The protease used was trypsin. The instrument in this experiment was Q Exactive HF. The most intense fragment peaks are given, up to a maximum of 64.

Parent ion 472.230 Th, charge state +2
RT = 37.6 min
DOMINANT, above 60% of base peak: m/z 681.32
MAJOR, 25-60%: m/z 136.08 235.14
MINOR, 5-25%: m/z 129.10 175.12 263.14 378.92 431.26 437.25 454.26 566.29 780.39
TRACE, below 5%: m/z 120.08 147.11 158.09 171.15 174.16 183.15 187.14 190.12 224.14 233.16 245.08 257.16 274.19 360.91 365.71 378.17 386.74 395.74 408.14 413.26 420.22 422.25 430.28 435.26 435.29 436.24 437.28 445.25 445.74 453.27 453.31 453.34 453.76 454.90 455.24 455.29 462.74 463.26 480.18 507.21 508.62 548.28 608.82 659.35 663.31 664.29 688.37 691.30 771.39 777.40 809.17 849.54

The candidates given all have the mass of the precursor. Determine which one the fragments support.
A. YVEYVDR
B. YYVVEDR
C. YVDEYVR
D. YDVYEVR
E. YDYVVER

Option C: YVDEYVR. Tally of matched b and y ions: 4 for A, 2 for B, 9 for C, 5 for D and 2 for E.

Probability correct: 99%
Fragment annotation: 136.08 imm Y | 158.09 y1-NH3 | 175.12 y1 | 235.14 a2 | 245.08 internal DE | 257.16 y2-NH3 | 263.14 b2 | 274.19 y2 | 378.17 b3 | 408.14 internal DEY | 420.22 y3-NH3 | 437.25 y3 | 507.21 b4 | 548.28 y4-H2O | 566.29 y4 | 663.31 y5-H2O | 664.29 y5-NH3 | 681.32 y5 | 780.39 y6